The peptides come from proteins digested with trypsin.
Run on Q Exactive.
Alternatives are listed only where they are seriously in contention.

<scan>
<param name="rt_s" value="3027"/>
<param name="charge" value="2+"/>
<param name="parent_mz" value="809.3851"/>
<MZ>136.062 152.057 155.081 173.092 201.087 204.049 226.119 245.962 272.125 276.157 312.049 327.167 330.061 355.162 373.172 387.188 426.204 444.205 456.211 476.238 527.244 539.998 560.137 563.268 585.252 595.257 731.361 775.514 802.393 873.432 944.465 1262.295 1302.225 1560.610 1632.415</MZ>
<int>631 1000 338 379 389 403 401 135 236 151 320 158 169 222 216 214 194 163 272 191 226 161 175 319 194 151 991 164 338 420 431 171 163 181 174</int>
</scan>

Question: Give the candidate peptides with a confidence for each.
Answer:
1) ATAEATEAAAPASAEEK (almost certain, 99%)

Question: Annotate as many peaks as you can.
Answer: y2+ at 276.157, y4+ at 476.238, y5+ at 563.268, y7+ at 731.361, y8+ at 802.393, y9+ at 873.432, y10+ at 944.465, b2+ at 173.092, b4+ at 373.172, b5+ at 444.205, y3-H2O+ at 387.188, b2-H2O+ at 155.081, b3-H2O+ at 226.119, b4-H2O+ at 355.162, b5-H2O+ at 426.204, b6-H2O+ at 527.244, AE internal at 201.087, AEA internal at 272.125, APAS internal at 327.167, PASAE internal at 456.211, PASAEE internal at 585.252

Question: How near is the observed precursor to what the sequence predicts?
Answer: Against the calculated m/z of 809.3838, the error is +1.7 ppm.